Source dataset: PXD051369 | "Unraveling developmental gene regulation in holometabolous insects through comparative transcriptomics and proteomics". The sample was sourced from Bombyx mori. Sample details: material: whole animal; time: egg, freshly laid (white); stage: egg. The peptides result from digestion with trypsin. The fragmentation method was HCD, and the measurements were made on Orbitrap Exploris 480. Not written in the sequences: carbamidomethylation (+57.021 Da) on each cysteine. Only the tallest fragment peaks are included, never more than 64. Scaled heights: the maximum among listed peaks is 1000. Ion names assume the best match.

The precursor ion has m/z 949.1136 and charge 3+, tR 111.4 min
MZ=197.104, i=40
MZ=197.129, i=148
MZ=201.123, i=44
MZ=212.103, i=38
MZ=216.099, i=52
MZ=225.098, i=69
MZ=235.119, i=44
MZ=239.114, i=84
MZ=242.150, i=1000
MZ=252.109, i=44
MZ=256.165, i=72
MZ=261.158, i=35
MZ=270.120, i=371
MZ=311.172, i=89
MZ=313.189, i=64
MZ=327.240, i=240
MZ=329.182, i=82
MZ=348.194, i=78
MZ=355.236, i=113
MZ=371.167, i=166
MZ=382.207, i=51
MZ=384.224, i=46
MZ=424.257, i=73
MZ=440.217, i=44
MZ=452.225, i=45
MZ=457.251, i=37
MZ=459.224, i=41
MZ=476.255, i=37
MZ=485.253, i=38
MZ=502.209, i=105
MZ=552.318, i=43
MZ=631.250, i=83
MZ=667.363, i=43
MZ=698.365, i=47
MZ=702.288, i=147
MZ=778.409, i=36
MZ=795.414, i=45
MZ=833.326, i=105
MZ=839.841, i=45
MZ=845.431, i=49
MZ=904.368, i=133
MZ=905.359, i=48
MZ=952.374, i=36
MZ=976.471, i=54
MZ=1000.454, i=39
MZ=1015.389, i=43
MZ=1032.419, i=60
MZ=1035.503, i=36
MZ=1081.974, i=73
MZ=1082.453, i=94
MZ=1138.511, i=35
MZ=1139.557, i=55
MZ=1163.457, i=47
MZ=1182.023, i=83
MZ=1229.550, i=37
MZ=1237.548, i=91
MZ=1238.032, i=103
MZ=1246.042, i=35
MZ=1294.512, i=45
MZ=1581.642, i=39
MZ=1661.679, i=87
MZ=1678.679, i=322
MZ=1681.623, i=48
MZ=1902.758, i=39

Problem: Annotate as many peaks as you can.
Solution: 270.120 -> y2, 371.167 -> y3, 502.209 -> y4, 631.250 -> y5, 702.288 -> y6, 833.326 -> y7, 904.368 -> y8, 1032.419 -> y9, 1163.457 -> y10, 1294.512 -> y11, 1581.642 -> y14, 1678.679 -> y15, 839.841 -> y15(2+), 1902.758 -> y17, 1081.974 -> y19(2+), 1138.511 -> y20(2+), 1182.023 -> y21(2+), 1246.042 -> y22(2+), 242.150 -> b3, 355.236 -> b4, 252.109 -> y2-H2O, 1015.389 -> y9-NH3, 1237.548 -> y22-NH3(2+), 552.318 -> b6-H2O, 1229.550 -> b23-NH3(2+), 327.240 -> a4, 197.104 -> internal SH-CO, 201.123 -> internal SI, 216.099 -> internal QS, 225.098 -> internal SH, 235.119 -> internal HP, 239.114 -> internal TH, 256.165 -> internal AAI, 261.158 -> internal IF, 311.172 -> internal IQS-H2O, 313.189 -> internal AIQ, 329.182 -> internal IQS, 348.194 -> internal SIF, 384.224 -> internal AAIQ, 485.253 -> internal FISH

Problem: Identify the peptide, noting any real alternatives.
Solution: VAAIQSIFISHPTGEMMQAMAEMTHN - confident, 99%

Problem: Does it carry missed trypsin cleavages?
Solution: No missed sites.

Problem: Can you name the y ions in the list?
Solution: y2, y3, y4, y5, y6, y7, y8, y9, y10, y11, y14, y15, y17, y19, y20, y21 and y22.

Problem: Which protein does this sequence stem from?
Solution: Vitellogenin (VG, Q27309), residues 705 to 730; it is shared, with other genes numbering 1.